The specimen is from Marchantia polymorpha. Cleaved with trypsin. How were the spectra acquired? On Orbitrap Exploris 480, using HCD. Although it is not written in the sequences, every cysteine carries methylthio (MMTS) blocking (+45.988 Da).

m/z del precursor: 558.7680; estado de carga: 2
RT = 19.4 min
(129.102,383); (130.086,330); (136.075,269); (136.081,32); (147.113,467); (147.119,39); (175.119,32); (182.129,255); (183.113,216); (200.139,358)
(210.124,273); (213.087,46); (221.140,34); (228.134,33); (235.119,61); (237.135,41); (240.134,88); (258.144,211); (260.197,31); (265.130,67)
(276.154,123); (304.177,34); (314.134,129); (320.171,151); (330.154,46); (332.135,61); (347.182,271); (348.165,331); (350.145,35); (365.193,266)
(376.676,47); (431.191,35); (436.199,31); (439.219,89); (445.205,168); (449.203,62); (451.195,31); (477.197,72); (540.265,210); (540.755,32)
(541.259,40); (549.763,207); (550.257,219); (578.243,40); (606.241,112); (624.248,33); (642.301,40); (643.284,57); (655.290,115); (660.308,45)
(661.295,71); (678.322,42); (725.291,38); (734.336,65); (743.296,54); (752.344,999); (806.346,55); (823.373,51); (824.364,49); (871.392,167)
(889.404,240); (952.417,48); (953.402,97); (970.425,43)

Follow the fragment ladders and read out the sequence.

The precursor is at m/z 558.7680, its charge is 2+, and its neutral mass is 1115.521 Da.

We read the y series from the C-terminus, starting from water plus a proton (19.018):
y1 147.113: +128.095 = K
y2 276.154: +129.041 = E
y3 439.219: +163.065 = Y
y4 540.265: +101.046 = T
y5 655.290: +115.025 = D
y6 752.344: +97.054 = P
y7 889.404: +137.060 = H
Taking the last y ion from MH+ leaves 227.12 = a mass that would fit A + R, or L/I + N, or Q + V

From the N-terminus, the b series, with one proton (1.007) as its origin:
b2 228.134: +227.127 = a mass that would fit A + R, or L/I + N, or Q + V
b3 365.193: +137.059 = H
b? 678.322: +313.129 = an unread stretch
b? 970.425: +292.103 = a mass that would fit E + Y
Delta mass, final b ion to full peptide (MH+ minus water): 128.09 = K

From these steps alone: [227.127 Da]HPDTYEK.

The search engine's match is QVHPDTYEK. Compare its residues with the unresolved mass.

QV accounts for the 227.127 gap (calc. 227.127).
Peptide mass: 1115.525 Da (calculated).

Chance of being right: 0.99
Peak labels: 129.102 y(1)-H2O, 130.086 y(1)-NH3, 136.075 imm. Y, 147.113 y(1), 200.139 a(2), 210.124 b(2)-H2O, 213.087 PD internal, 228.134 b(2), 235.119 HP internal, 237.135 VH internal, 258.144 y(2)-H2O, 276.154 y(2), 314.134 PDT internal, 347.182 b(3)-H2O, 348.165 b(3)-NH3, 350.145 HPD internal, 365.193 b(3), 376.676 y(6)²⁺, 436.199 y(7)-H2O²⁺, 439.219 y(3), 445.205 y(7)²⁺, 451.195 HPDT internal, 477.197 PDTY internal, 540.265 y(4), 549.763 p-H2O²⁺, 550.257 p-NH3²⁺, 606.241 PDTYE internal, 655.290 y(5), 660.308 b(6)-H2O, 661.295 b(6)-NH3, 678.322 b(6), 734.336 y(6)-H2O, 752.344 y(6), 823.373 b(7)-H2O, 824.364 b(7)-NH3, 871.392 y(7)-H2O, 889.404 y(7), 952.417 b(8)-H2O, 953.402 b(8)-NH3, 970.425 b(8)